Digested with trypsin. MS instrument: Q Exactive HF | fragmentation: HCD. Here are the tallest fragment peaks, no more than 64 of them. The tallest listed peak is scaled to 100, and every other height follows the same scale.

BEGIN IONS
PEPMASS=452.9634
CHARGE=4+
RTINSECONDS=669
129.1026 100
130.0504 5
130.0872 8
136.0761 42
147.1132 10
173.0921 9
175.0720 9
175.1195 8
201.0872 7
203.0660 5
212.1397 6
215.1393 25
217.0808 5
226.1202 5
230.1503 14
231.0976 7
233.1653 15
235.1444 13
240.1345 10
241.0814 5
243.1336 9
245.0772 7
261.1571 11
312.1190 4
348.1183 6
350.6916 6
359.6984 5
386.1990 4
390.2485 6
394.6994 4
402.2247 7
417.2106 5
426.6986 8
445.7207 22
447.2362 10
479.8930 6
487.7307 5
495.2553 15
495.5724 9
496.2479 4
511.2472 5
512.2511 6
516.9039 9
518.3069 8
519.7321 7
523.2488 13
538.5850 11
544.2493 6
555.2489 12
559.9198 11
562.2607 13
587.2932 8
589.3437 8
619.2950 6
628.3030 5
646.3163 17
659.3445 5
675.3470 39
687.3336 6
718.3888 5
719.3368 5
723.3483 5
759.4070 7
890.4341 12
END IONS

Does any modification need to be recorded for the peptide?
Yes. To be listed: oxidation on M15.

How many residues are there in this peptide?
Residue count: 16.

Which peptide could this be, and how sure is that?
LEEAEKAADESERGM(ox)K
Posterior probability: 99%
Runners-up: none

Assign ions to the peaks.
{"y1-H2O": 129.1026, "y1-NH3": 130.0872, "y1": 147.1132, "a2": 215.1393, "y2-CH4SO": 230.1503, "b2": 243.1336, "b7^2": 386.1990, "y7-CH4SO^2": 394.6994, "y7^2": 426.6986, "y13^3": 479.8930, "y9-CH4SO^2": 487.7307, "y9^2": 519.7321, "y10-CH4SO^2": 523.2488, "y10^2": 555.2489, "y11-CH4SO^2": 587.2932, "y11^2": 619.2950, "y6-CH4SO": 659.3445, "y13-CH4SO^2": 687.3336, "y13^2": 719.3368, "y6": 723.3483}